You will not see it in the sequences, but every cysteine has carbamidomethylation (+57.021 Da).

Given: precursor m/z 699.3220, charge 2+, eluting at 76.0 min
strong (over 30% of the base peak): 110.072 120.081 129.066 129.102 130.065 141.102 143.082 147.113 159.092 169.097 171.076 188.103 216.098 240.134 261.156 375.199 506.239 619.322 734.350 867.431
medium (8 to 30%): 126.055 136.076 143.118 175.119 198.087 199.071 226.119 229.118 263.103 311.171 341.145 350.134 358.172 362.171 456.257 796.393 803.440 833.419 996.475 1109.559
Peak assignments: imm. F = 120.08 | b2 = 216.10 | a2 = 188.10 | y3 = 375.20 | y1-H2O = 129.10 | y5 = 619.32 | y6 = 734.35 | y4 = 506.24 | y2 = 261.16 | y1 = 147.11 | b2-NH3 = 199.07 | internal DFV = 362.17 | y3-NH3 = 358.17 | internal DL = 229.12 | y7 = 833.42 | b2-H2O = 198.09 | internal DF = 263.10 | internal SDF = 350.13
Shortlist:
#1 NTSDFVDLMNNK | 99%
Monoisotopic mass: 1396.6293 Da | Precursor error: +0.1 ppm | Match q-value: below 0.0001 | Measured neutral mass: 1396.629 Da | Residues the ladder does not order: N1-T2, S3-F5

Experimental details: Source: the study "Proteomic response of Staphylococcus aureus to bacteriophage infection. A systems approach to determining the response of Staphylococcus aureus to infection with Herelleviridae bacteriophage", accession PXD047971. The sample was sourced from Staphylococcus aureus. The sample was digested using trypsin. Acquired on Q Exactive HF.